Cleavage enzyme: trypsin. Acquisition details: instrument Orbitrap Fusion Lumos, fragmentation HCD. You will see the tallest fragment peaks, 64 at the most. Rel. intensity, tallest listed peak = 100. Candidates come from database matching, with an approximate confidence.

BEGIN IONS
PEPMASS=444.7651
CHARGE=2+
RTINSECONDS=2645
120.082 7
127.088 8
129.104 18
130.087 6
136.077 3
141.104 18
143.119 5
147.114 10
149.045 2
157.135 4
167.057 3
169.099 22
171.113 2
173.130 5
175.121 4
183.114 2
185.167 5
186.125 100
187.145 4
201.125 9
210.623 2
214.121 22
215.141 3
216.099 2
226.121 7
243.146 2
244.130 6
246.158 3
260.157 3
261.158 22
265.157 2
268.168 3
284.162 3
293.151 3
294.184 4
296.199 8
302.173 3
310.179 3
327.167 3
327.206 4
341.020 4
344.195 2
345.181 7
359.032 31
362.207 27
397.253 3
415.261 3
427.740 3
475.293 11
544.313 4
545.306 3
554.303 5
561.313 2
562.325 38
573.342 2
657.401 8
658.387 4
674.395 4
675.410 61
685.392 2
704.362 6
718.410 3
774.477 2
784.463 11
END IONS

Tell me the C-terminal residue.
K (lysine).

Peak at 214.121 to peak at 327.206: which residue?
The gap comes to 113.085. The residue that fits is leucine or isoleucine (L/I), residue mass 113.084.

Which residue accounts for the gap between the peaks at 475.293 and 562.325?
Observed difference: 87.032. Matching residue: serine (S). Residue mass: 87.032.

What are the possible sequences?
#1 NVLSLTNK (confident, 99%)

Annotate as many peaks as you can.
y1-H2O (129.10) | y1-NH3 (130.09) | y1 (147.11) | int. LS-CO (173.13) | int. LS-H2O (183.11) | a2 (186.13) | int. LT-CO (187.15) | int. LS (201.13) | b2 (214.12) | int. LT (215.14) | int. TN (216.10) | y2-H2O (243.15) | y2-NH3 (244.13) | y2 (261.16) | int. SLT-H2O (284.16) | int. SLT (302.17) | b3-NH3 (310.18) | b3 (327.21) | y3-H2O (344.20) | y3-NH3 (345.18) | y3 (362.21) | int. LSLT (415.26) | y4 (475.29) | y5-H2O (544.31) | y5 (562.33) | y6-H2O (657.40) | y6-NH3 (658.39) | y6 (675.41) | y7 (774.48)